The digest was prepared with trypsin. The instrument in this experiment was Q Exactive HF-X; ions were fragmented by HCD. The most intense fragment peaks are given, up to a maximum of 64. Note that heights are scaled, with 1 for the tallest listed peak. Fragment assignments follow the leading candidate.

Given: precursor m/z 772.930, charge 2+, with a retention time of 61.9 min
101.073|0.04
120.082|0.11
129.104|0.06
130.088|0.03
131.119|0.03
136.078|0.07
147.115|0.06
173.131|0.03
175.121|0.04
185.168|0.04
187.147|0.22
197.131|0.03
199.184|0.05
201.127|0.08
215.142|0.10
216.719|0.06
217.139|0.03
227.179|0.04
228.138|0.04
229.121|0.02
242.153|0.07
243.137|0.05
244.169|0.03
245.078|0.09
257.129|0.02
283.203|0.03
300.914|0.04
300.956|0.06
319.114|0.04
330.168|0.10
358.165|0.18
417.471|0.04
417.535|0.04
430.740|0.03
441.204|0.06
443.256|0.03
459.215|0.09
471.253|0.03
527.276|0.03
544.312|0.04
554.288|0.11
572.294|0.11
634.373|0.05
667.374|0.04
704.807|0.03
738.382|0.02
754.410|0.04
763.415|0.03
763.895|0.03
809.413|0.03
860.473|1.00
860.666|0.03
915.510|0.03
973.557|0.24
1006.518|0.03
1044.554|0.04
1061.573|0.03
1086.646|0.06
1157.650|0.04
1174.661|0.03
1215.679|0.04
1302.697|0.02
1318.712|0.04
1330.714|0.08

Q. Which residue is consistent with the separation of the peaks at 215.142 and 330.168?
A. Observed difference: 115.026. Matching residue: aspartate (D). Residue mass: 115.027.

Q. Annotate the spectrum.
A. y1 175.121 | y6 634.373 | y7 763.415 | y8 860.473 | y8++ 430.740 | y9 973.557 | y10 1086.646 | y11 1215.679 | y12 1330.714 | b2 215.142 | b3 330.168 | b4 459.215 | b5 572.294 | b2-H2O 197.131 | b4-H2O 441.204 | b5-H2O 554.288 | b6-H2O 667.374 | a2 187.147 | internal-LL-CO 199.184 | internal-LD-CO 201.127 | internal-LL 227.179 | internal-LD 229.121 | internal-AVA 242.153 | internal-EL 243.137 | internal-DE 245.078 | internal-LDE 358.165 | internal-LDEL 471.253 | imm. F 120.082

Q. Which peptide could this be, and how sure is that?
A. TLDELLPEAFAVAR
Certainty: 99%

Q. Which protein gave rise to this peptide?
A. Protein translocase subunit SecA (secA, A0AB35G0V7, Leuconostoc gelidum), residues 72 to 85; the same sequence is also encoded elsewhere (other genes: 2).